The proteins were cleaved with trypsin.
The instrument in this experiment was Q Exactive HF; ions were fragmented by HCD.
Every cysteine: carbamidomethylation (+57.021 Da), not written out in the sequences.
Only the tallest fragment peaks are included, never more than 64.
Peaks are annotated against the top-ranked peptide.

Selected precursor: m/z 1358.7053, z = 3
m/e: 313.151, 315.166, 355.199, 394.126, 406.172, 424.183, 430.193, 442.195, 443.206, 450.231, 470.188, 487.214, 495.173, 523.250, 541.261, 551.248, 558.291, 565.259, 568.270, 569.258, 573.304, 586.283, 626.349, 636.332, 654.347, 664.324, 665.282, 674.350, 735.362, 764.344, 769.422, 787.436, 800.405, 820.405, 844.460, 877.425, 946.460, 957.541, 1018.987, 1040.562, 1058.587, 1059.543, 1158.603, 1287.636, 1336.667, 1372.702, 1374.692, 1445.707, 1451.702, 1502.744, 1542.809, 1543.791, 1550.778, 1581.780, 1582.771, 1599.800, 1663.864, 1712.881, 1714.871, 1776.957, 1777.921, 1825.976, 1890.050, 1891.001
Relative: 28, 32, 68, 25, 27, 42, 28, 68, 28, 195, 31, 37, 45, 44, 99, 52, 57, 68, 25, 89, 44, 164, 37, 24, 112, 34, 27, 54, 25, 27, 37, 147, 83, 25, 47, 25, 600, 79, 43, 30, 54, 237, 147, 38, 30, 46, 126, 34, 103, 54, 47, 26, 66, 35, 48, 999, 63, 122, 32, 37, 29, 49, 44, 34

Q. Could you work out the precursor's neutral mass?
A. The expression (m/z − 1.00728) × 3 evaluates to 4073.094 Da.

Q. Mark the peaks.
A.
450.23,y4
565.26,y5
664.32,y6
735.36,y7
946.46,y9
1059.54,y10
1158.60,y11
1287.64,y12
1374.69,y13
1445.71,y14
1502.74,y15
1599.80,y16
800.41,y16²⁺
1712.88,y17
1825.98,y18
315.17,b3
430.19,b4
487.21,b5
586.28,b6
1372.70,b13
1542.81,b15
1018.99,b19²⁺
1581.78,y16-H2O
1582.77,y16-NH3
470.19,b5-NH3
568.27,b6-H2O
569.26,b6-NH3
558.29,a6
313.15,int(PGAS)
355.20,int(PEK)
394.13,int(YDD)
442.20,int(PGASE)
495.17,int(TYDD)
541.26,int(PGASEV)
573.30,int(PEKFA)
674.35,int(PEKFAT)

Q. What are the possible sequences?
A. TNVDGVPEKFATLGLTYDDVLLLPGASEVLPNAVDTSSR, confident, 99%